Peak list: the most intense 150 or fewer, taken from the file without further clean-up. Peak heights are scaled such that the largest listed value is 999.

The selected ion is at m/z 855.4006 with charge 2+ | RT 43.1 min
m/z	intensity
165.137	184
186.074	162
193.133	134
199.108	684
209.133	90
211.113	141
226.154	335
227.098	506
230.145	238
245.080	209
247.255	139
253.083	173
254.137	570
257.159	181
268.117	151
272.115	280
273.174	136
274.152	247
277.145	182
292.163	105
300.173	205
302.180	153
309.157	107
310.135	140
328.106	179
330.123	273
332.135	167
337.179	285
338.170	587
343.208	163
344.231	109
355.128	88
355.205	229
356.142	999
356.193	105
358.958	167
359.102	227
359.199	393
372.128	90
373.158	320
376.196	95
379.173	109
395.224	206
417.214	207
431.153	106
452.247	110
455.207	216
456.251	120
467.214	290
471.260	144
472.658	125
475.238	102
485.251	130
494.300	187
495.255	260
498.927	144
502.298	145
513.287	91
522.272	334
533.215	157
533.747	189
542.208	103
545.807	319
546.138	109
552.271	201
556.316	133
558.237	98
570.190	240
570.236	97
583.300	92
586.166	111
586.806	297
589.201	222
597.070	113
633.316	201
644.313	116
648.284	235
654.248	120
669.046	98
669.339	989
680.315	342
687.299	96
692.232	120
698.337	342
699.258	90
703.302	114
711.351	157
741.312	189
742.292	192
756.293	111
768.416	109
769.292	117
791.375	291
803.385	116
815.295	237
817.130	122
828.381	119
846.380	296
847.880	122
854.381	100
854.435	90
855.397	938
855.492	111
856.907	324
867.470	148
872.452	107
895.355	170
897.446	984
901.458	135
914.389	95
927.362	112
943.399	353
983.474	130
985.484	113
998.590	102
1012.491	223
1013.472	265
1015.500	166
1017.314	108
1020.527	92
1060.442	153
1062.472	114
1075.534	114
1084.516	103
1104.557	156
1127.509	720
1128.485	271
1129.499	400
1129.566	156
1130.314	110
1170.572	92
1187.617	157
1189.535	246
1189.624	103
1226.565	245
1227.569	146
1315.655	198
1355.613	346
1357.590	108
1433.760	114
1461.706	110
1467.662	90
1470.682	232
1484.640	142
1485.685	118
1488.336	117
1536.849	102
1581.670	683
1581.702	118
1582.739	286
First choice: KPEEVDDEVFYSPR, secure, 99%
PTMs: none; Molecular formula: C76H112N18O27; Calculated monoisotopic mass: 1708.7944 Da; Mass error: -4.5 ppm; Matched intensity: 22%; Bond coverage: 11 of 13; From protein: Ornithine transcarbamylase, mitochondrial (Otc, P00481); Neutral mass: 1708.787 Da; Order not fixed by the main ion series: S12-R14
Fragment ions:
* 359.199 = y3
* 522.272 = y4
* 669.339 = y5
* 768.416 = y6
* 897.446 = y7
* 1012.491 = y8
* 1127.509 = y9
* 1226.565 = y10
* 1355.613 = y11
* 1484.640 = y12
* 1581.702 = y13
* 226.154 = b2
* 583.300 = b5
* 698.337 = b6
* 209.133 = b2-NH3
* 338.170 = b3-NH3
* 467.214 = b4-NH3
* 680.315 = b6-H2O
* 570.236 = internal PEEVD
* 1227.569 = y10 iso1

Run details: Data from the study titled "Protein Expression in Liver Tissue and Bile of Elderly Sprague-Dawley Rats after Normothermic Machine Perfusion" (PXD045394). Species of origin: Rattus norvegicus. Proteins were digested with trypsin. Tandem mass spectra were obtained on impact II.